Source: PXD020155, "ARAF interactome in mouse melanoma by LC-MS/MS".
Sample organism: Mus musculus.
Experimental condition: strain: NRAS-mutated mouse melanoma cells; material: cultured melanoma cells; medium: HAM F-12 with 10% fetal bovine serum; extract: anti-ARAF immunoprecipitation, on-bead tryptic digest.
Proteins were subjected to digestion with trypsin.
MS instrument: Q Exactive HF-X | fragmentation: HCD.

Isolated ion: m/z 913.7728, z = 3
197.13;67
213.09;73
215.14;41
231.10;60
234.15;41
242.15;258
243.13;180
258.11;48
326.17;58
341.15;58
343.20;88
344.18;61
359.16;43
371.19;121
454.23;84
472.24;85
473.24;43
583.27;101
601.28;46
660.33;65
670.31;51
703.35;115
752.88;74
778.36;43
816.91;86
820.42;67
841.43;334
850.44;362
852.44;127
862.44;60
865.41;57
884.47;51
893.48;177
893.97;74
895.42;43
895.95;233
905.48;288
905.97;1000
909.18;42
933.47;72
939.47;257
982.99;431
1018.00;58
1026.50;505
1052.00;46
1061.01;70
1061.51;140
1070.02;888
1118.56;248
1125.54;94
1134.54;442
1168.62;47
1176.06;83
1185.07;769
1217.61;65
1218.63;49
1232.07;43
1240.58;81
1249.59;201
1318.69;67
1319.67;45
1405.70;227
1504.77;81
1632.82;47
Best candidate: GALETESSSSSAQVSTVGQASREQQSK - 99%
Theoretical neutral mass: 2738.2955 Da
Backbone bonds with an ion: 20 of 26
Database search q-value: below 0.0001
Taxon: Mus musculus
Observed mass: 2738.297 Da
Ions assigned: 213.09 -> internal ET-H2O, 215.14 -> internal LE-CO, 231.10 -> internal ET, 234.15 -> y2, 242.15 -> b3, 243.13 -> internal LE, 258.11 -> internal EQ, 326.17 -> internal LET-H2O, 343.20 -> a4, 344.18 -> internal LET, 371.19 -> b4, 454.23 -> b5-H2O, 472.24 -> b5, 473.24 -> y4-NH3, 583.27 -> b6-H2O, 601.28 -> b6, 670.31 -> b7-H2O, 703.35 -> y13 2+, 752.88 -> y14 2+, 816.91 -> y15 2+, 852.44 -> y16 2+, 862.44 -> y7, 895.95 -> y17 2+, 933.47 -> y8, 939.47 -> y18 2+, 982.99 -> y19 2+, 1018.00 -> y20-NH3 2+, 1026.50 -> y20 2+, 1052.00 -> b22-H2O 2+, 1061.01 -> b22 2+, 1061.51 -> y21-NH3 2+, 1070.02 -> y21 2+, 1118.56 -> y10, 1125.54 -> b23 2+, 1134.54 -> y22 2+, 1176.06 -> y23-H2O 2+, 1185.07 -> y23 2+, 1217.61 -> y11, 1240.58 -> y24-H2O 2+, 1249.59 -> y24 2+, 1318.69 -> y12, 1405.70 -> y13, 1504.77 -> y14, 1632.82 -> y15